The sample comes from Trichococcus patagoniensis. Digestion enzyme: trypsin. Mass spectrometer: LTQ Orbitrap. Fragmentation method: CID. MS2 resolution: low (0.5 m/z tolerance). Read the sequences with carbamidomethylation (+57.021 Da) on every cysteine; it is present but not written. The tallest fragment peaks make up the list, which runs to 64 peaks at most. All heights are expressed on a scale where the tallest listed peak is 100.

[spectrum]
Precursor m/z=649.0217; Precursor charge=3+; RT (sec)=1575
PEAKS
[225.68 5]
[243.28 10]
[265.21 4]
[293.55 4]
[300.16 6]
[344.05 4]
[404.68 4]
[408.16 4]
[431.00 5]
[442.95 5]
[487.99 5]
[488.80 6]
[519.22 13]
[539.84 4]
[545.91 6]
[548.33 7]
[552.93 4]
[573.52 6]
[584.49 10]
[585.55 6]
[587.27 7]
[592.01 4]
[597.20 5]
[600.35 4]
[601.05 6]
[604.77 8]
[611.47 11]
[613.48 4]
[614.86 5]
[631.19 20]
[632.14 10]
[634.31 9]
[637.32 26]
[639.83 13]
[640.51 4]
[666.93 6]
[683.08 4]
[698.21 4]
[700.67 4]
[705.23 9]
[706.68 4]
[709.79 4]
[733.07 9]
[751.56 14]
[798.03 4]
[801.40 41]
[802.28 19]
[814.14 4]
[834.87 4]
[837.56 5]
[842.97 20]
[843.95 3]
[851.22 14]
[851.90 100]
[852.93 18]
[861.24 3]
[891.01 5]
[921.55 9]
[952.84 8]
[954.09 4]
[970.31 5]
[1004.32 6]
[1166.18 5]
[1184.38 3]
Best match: NKTVGIIEDNKVDQIMK
Est. probability: 99%
PTMs: none
Chemical formula: C83H145N23O28S
Mass error: +4.2 ppm
Matched intensity: 39%
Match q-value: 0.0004
Protein match: Aldehyde-alcohol dehydrogenase (C8U37_1337, A0A2T5I843)
Position in protein: 95-111
Observed mass: 1944.043 Da
Order not shown by the fragments: N1-K2, V4-I6, I7-E8, D9-K11, Q14-K17
Interpreted peaks: 851.90 -> y15^2, 801.40 -> y14^2, 842.97 -> y15-18^2, 519.22 -> y4, 243.28 -> b2, 733.07 -> y6, 705.23 -> b13-18^2 or b13-17^2, 634.31 -> y5, 666.93 -> y11^2, 545.91 -> y9^2, 613.48 -> b6, 344.05 -> b3